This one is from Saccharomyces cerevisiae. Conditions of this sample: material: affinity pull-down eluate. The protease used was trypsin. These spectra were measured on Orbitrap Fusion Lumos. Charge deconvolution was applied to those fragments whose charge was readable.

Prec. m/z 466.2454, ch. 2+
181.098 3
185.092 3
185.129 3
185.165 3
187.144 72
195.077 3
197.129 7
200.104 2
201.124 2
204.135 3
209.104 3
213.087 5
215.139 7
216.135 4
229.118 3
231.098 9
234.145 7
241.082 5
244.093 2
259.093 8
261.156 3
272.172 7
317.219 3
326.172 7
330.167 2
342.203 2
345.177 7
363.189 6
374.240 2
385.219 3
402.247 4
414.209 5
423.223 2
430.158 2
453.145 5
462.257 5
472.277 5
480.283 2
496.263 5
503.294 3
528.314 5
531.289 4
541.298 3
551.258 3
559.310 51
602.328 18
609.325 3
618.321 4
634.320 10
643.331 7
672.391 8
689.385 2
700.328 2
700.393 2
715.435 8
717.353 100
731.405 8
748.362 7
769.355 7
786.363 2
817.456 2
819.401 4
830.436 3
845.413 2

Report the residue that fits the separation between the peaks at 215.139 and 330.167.
The gap equals 115.028 and corresponds to aspartate (D), which has a residue mass of 115.027.

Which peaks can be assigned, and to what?
402.247: y3, 531.289: y4, 602.328: y5, 717.353: y6, 830.436: y7, 215.139: b2, 330.167: b3, 385.219: y3-NH3, 700.328: y6-NH3, 197.129: b2-H2O, 187.144: a2, 201.124: internal ID-CO, 229.118: internal ID, 244.093: internal EN, 430.158: internal DAEN

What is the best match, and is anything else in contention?
TIDAENIR - 99%

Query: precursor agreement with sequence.
We calculate m/z 466.2458, so the error is -0.9 ppm.